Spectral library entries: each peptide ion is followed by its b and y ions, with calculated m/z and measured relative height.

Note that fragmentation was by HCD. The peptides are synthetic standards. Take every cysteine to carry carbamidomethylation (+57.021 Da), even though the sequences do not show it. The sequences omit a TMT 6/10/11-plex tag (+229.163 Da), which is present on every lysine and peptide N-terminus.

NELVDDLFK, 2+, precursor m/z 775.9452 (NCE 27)
344.213 19 b1
376.276 38 y1
473.256 50 b2
523.344 23 y2
586.340 35 b3
636.428 100 y3
685.408 36 b4
751.455 79 y4
800.435 84 b5
866.482 33 y5
915.462 76 b6
965.551 24 y6
1028.546 13 b7
1078.635 21 y7
1175.615 14 b8
1207.677 8 y8

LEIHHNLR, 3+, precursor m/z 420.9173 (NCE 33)
175.119 26 y1
270.156 83 y4++
288.203 10 y2
338.686 31 y5++
343.254 16 b1
361.724 7 b4++
395.228 11 y6++
402.246 51 y3
430.253 5 b5++
459.749 3 y7++
472.297 100 b2
487.274 11 b6++
539.305 97 y4
543.817 4 b7++
585.381 67 b3
676.364 13 y5
722.440 26 b4
789.448 2 y6

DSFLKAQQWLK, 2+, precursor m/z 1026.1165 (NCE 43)
345.197 80 b1
376.276 65 y1
432.229 90 b2
489.360 28 y2
525.323 9 b5++
560.842 5 b6++
579.298 100 b3
624.871 8 b7++
675.439 16 y3
688.901 2 b8++
692.382 52 b4
803.498 6 y4
931.556 3 y5
1002.593 4 y6
1049.640 30 b5
1120.677 12 b6
1248.735 9 b7
1376.794 3 b8